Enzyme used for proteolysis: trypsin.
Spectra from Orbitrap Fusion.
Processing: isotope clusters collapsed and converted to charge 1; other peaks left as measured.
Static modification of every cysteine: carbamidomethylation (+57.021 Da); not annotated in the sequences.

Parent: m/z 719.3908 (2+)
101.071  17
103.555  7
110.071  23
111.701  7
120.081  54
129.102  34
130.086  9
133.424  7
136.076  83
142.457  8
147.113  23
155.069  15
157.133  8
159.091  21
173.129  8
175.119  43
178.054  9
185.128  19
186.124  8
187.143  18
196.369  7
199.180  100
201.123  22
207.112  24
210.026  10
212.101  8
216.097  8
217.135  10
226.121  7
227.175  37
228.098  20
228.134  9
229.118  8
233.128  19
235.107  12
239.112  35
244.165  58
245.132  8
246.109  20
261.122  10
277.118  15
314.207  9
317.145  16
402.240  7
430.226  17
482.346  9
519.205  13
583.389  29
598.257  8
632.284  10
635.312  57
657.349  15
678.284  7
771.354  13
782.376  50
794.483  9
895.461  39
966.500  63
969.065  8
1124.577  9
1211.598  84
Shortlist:
1. LISSAALFPYAER [secure, 99%]
Precursor error: +0.5 ppm
Bonds covered: 7 of 12
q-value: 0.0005
Residues the ladder does not order: S4-A5, P9-E12
Fragment annotation: {"imm F": 120.081, "imm Y": 136.076, "int AL-CO": 157.133, "int IS-CO": 173.129, "y1": 175.119, "int AL": 185.128, "a2": 199.180, "int IS": 201.123, "int YA-CO": 207.112, "b2": 227.175, "int SSA-H2O": 228.098, "int PY-CO": 233.128, "int YA": 235.107, "int SSA": 246.109, "int PY": 261.122, "b3": 314.207, "int SSAA": 317.145, "y5": 635.312, "y6": 782.376, "y7": 895.461, "y8": 966.500, "y10": 1124.577, "y11": 1211.598}